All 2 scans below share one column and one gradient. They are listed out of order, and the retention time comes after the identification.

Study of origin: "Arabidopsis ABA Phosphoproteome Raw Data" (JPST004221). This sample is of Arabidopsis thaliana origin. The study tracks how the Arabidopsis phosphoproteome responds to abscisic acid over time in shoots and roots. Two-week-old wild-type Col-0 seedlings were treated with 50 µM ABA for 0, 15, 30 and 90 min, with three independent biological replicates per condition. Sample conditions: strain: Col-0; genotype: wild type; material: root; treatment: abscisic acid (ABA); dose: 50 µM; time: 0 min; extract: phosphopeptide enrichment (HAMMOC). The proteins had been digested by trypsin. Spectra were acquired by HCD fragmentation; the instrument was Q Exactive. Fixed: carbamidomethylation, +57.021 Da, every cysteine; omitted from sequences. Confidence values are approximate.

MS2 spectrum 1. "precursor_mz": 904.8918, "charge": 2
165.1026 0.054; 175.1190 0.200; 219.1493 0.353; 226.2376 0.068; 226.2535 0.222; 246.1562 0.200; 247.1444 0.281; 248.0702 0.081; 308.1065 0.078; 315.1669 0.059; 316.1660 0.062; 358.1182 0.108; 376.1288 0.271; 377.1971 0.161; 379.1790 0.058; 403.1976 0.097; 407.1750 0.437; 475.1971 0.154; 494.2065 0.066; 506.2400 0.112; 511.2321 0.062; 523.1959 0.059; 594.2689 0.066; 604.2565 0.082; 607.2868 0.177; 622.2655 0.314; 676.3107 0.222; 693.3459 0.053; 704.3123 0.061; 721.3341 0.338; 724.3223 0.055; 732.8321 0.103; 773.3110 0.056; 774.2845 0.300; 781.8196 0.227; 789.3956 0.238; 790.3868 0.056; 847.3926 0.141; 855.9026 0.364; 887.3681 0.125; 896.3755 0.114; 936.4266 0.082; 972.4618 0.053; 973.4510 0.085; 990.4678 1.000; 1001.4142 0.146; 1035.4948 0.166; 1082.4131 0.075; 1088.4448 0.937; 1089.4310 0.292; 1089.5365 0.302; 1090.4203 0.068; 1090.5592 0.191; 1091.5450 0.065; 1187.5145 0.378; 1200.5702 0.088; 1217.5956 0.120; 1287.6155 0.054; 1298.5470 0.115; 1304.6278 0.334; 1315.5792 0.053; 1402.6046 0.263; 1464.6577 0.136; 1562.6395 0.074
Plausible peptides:
1. VFCSQVSNLS[+79.9663]TEMAR	0.95
2. VFCSQVSNLST[+79.9663]EMAR	0.05
Localization is not certain.
Fragment assignments (first sequence):
175.12,y1
219.15,a2
246.16,y2
247.14,b2
248.07,int. CS
308.11,int. FC
315.17,int. SQV
358.12,int. CSQ-H2O
376.13,int. CSQ
377.20,y3
379.18,a3
407.18,b3
475.20,int. CSQV
494.21,b4
506.24,y4
523.20,int. FCSQ
594.27,a5
604.26,b5-H2O
607.29,y5
622.27,b5
676.31,y6-H3PO4
704.31,b6-NH3
721.33,b6
732.83,y13-H3PO4(2+)
773.31,y13-NH3(2+)
774.28,y6
781.82,y13(2+)
789.40,y7-H3PO4
855.90,p-H3PO4(2+)
887.37,y7
896.38,p-NH3(2+)
990.47,y9-H3PO4
1001.41,y8
1035.49,b9
1088.44,y9
1089.54,y10-H3PO4
1187.51,y10
1217.60,y11-H3PO4
1298.55,y11-NH3
1304.63,y12-H3PO4
1315.58,y11
1402.60,y12
1464.66,y13-H3PO4
1562.64,y13
Retention time: 73.4 min

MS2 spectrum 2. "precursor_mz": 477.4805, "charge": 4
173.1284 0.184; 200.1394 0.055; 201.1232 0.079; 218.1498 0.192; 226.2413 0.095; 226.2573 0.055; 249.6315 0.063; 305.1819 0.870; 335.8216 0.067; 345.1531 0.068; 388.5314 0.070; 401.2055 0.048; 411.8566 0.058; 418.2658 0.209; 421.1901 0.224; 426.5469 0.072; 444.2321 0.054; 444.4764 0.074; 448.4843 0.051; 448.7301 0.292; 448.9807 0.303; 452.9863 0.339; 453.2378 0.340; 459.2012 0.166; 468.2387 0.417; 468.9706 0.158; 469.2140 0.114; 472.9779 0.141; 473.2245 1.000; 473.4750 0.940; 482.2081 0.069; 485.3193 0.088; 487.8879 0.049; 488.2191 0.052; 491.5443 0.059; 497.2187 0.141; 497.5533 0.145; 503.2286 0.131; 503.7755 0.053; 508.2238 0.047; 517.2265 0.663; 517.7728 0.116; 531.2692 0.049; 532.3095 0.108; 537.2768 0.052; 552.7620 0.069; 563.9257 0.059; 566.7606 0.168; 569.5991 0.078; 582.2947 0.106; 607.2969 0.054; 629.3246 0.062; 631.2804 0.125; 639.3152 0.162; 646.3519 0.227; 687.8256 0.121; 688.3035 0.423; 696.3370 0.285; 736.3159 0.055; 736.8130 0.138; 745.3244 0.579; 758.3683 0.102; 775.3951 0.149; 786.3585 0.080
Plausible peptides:
1. SLRKS[+79.9663]EDHVENNLSAK	0.90
2. S[+79.9663]LRKSEDHVENNLSAK	0.10
Localization is not certain.
Fragment assignments (first sequence):
173.13,a2
200.14,y2-H2O
201.12,b2
218.15,y2
305.18,y3
345.15,b8(3+)
418.27,y4
421.19,b10(3+)
452.99,p-H3PO4(4+)
453.24,p-H3PO4(4+) 13C
459.20,b11(3+)
468.24,b8-H3PO4(2+)
472.98,p-H2O(4+)
473.22,p-NH3(4+)
473.48,p-NH3(4+) 13C
485.32,b4
497.22,b12(3+)
497.55,b12(3+) 13C
508.22,b8-H2O(2+)
517.23,b8(2+)
517.77,b9-H3PO4(2+)
532.31,y5
563.93,b14(3+)
566.76,b9(2+)
569.60,y14(3+)
582.29,b10-H3PO4(2+)
607.30,y15(3+)
629.32,y6-NH3
631.28,b10(2+)
639.32,b11-H3PO4(2+)
646.35,y6
688.30,b11(2+)
696.34,b12-H3PO4(2+)
736.32,b12-H2O(2+)
736.81,b12-NH3(2+)
745.32,b12(2+)
758.37,y7-NH3
775.40,y7
Retention time: 24.1 min